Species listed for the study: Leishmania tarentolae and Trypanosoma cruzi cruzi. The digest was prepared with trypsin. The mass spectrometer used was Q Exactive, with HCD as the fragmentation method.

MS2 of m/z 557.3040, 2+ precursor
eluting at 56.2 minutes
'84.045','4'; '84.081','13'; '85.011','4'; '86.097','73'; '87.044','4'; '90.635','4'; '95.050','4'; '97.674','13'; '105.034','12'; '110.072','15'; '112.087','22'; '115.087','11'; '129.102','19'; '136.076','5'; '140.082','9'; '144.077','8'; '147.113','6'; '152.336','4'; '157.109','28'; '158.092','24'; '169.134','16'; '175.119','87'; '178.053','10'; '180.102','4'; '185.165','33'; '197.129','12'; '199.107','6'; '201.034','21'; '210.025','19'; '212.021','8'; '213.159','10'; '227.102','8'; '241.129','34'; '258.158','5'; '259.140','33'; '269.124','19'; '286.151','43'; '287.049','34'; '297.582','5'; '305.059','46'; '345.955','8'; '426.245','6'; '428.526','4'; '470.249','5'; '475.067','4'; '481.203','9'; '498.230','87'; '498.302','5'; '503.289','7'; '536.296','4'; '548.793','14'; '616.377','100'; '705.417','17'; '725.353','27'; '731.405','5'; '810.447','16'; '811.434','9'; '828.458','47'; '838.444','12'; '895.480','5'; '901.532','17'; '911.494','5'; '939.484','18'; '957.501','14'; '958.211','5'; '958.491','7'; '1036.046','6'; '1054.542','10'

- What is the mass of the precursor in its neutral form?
  Multiplying (m/z − 1.00728) by 2 gives a neutral mass of 1112.593 Da.

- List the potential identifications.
  REPDLGGITR
Reliability: confident

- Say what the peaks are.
  616.377 -> y6 | 175.119 -> y1 | 498.230 -> b4 | 86.097 -> immonium L/I | 828.458 -> y8 | 286.151 -> b2 | 259.140 -> y2-NH3 | 157.109 -> y1-H2O | 725.353 -> b7 | 158.092 -> y1-NH3 | 112.087 -> immonium R-NH3 | 269.124 -> b2-NH3 | 939.484 -> b9 | 810.447 -> y8-H2O | 957.501 -> y9 | 548.793 -> prec-NH3 2+ | 838.444 -> b8 | 481.203 -> b4-NH3 | 811.434 -> y8-NH3 | 227.102 -> internal EP | 503.289 -> y5 | 199.107 -> internal EP-CO | 911.494 -> a9 | 731.405 -> y7 | 258.158 -> a2 | 470.249 -> b9 2+ | 84.045 -> immonium E-H2O